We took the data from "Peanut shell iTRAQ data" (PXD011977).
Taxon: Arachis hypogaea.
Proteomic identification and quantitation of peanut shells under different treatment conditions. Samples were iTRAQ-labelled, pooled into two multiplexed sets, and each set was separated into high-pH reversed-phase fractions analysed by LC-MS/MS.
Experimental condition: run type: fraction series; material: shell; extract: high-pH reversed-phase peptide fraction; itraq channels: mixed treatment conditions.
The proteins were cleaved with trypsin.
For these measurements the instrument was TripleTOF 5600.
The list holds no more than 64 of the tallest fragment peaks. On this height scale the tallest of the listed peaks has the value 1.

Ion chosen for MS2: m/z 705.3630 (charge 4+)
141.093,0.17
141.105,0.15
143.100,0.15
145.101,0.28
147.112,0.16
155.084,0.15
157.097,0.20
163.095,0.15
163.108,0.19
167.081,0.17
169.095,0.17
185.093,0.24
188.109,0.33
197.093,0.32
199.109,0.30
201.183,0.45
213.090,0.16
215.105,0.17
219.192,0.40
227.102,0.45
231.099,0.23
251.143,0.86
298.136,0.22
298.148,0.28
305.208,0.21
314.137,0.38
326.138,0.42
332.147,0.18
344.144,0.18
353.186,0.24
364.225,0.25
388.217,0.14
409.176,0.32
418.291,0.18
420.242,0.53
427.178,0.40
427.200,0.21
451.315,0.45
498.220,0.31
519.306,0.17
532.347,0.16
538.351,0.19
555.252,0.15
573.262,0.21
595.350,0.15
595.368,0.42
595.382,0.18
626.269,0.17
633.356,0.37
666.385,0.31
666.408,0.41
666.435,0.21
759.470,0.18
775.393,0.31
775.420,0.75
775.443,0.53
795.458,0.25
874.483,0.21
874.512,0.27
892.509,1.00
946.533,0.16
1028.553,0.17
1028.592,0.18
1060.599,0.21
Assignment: [Acetyl]-ATETAGAVVESSSAATVPSPAPEAGSK[iTRAQ8plex]
Confidence: very likely
Monoisotopic mass: 2817.4187 Da; Intensity explained: 34%; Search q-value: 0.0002; Taxon: Arachis hypogaea; Order taken from the database: A1-T2, T4-G6, A7-S19, P20-A21
Assigned peaks:
197.093,b2-H2O
215.105,b2
314.137,internal TET-H2O
326.138,b3-H2O
332.147,internal TET
344.144,b3
427.178,b4-H2O
451.315,y1
498.220,b5-H2O
538.351,y2
555.252,b6-H2O
573.262,b6
595.368,y3
626.269,b7-H2O
666.408,y4
795.458,y5
874.483,y6-H2O
892.509,y6
946.533,y7-NH3
1060.599,y8